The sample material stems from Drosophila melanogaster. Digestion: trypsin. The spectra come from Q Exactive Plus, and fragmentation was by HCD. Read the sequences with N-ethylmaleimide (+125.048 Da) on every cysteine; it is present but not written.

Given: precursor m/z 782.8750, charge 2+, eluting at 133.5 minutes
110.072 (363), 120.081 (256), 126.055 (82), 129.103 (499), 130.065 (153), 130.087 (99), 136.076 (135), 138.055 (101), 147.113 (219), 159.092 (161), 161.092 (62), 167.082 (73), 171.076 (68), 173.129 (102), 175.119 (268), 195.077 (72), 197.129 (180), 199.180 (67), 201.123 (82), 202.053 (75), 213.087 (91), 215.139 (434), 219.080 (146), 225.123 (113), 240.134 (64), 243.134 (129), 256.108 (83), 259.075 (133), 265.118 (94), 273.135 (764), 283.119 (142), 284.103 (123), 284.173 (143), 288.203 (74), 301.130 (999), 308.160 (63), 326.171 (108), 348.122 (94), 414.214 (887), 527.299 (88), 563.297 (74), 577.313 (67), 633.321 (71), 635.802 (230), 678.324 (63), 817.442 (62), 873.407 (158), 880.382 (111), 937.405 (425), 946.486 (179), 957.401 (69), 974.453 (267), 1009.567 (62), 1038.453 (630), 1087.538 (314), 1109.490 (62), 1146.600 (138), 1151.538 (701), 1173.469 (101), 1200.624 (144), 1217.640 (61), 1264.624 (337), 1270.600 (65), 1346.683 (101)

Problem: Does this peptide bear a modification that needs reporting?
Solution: Yes, report oxidation on M10.

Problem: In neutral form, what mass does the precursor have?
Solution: 1563.735 Da, i.e. (m/z − 1.00728) × 2.

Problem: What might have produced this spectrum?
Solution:
1) NWILTGSDDM(ox)QIR	0.99

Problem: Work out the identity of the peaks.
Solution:
175.12: y1
288.20: y2
563.30: y4
678.32: y5
880.38: y7
937.41: y8
1038.45: y9
1151.54: y10
1264.62: y11
301.13: b2
414.21: b3
527.30: b4
873.41: y8-CH4SO
974.45: y9-CH4SO
1087.54: y10-CH4SO
1200.62: y11-CH4SO
283.12: b2-H2O
284.10: b2-NH3
273.14: a2
197.13: internal-LT-H2O
215.14: internal-LT
159.09: Imm-W

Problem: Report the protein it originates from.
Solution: Coatomer subunit beta' (beta'COP, O62621), residues 70 to 82.